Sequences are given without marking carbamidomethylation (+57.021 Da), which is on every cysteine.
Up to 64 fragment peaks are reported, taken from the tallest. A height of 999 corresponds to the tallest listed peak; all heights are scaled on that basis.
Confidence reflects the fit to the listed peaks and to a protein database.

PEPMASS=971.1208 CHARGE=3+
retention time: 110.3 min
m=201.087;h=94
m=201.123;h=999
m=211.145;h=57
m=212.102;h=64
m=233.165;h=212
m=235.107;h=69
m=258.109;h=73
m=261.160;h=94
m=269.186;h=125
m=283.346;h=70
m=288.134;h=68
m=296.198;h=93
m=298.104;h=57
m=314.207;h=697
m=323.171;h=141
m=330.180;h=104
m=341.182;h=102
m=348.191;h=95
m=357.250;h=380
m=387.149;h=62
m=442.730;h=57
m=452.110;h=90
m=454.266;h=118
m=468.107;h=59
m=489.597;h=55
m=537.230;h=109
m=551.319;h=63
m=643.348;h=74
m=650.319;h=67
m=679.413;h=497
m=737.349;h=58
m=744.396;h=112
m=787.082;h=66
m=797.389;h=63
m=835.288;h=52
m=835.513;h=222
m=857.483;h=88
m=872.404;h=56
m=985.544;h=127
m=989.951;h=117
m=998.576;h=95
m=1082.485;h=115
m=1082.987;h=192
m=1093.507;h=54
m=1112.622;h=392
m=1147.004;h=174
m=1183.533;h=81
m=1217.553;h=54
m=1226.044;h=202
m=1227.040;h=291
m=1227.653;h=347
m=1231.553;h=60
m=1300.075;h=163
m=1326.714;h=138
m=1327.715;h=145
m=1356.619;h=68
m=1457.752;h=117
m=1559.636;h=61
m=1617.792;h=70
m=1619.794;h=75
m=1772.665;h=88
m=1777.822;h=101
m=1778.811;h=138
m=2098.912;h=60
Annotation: y3+ (357.250) | y6+ (679.413) | y7+ (835.513) | y8+ (998.576) | y9+ (1112.622) | y10+ (1227.653) | y11+ (1326.714) | y12+ (1457.752) | y13+ (1617.792) | y14+ (1777.822) | y18++ (1082.485) | y19++ (1147.004) | y21++ (1226.044) | b2+ (201.123) | b3+ (314.207) | b3-H2O+ (296.198) | internal-AE (201.087) | internal-PL (211.145) | internal-LF-CO (233.165) | internal-FS (235.107) | internal-AEG (258.109) | internal-LF (261.160) | internal-PPQ (323.171) | internal-LFS-H2O (330.180) | internal-LFS (348.191) | internal-AEGE (387.149) | internal-CCM (452.110) | y18++ isotope (1082.987) | y11+ isotope (1327.715) | y14+ isotope (1778.811)
Rank 1: SLLFSAEGEAECCMVDNYRPPQPLK
Estimated confidence: 0.99
Monoisotopic mass: 2910.3350 Da
Precursor error: +1.9 ppm
Share of listed intensity explained: 68%
Backbone bonds with an ion: 15 of 24
Measured neutral mass: 2910.341 Da
Order taken from the database: S1-L2, S5-A6, G8-E11, P20-Q22, P23-K25

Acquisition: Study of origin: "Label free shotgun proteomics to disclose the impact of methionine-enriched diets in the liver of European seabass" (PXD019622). Sample species: Dicentrarchus labrax. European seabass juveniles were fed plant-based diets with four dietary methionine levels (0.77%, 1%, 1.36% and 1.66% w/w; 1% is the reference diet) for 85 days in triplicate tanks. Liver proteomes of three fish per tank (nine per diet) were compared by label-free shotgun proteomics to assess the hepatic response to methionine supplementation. Experimental condition: material: liver; time: 85 days of feeding. The digesting enzyme was trypsin. Mass spectrometer used: Q Exactive.